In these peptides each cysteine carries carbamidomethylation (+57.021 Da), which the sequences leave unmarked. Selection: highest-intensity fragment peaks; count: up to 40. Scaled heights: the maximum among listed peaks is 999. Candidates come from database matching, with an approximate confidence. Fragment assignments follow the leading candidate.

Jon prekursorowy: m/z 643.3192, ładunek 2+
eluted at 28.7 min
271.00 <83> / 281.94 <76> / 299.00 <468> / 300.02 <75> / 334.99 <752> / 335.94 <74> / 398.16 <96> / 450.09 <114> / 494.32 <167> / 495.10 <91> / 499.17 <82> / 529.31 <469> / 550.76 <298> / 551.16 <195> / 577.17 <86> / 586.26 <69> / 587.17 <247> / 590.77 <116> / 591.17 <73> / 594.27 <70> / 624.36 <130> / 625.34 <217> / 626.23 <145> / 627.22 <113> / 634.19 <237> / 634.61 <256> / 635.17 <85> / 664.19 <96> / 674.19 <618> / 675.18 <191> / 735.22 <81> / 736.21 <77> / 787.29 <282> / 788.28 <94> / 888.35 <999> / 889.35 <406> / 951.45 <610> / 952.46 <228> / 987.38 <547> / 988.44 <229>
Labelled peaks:
y(2): 334.99
y(3): 450.09
y(4): 587.17
y(5): 674.19
y(6): 787.29
y(7): 888.35
y(8): 987.38
y(8)(2+): 494.32
y(9)(2+): 550.76
y(10)(2+): 586.26
b(3): 299.00
b(4): 398.16
b(5): 499.17
b(9): 951.45
b(3)-NH3: 281.94
b(6)-H2O: 594.27
a(3): 271.00
parent-H2O(2+): 634.19
y(5) isotope: 675.18
y(6) isotope: 788.28
y(7) isotope: 889.35
b(9) isotope: 952.46
y(8) isotope: 988.44
Plausible peptides:
#1 NALVTLSHDCR - 0.99
Modified residues: only the fixed ones
Calculated mass: 1284.6245 Da
Share of listed intensity explained: 75%
Bonds covered: 9 of 10
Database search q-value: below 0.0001
Order not shown by the fragments: C10-R11

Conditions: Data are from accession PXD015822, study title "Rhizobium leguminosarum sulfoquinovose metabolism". Sample species: Rhizobium cf. leguminosarum. Sample details: material: whole cell lysate; treatment: sulfoquinovose. The proteins had been digested by trypsin. The measurements used LTQ Orbitrap Elite as the mass spectrometer and CID for fragmentation. Expect fragment mass errors of up to 0.5 m/z.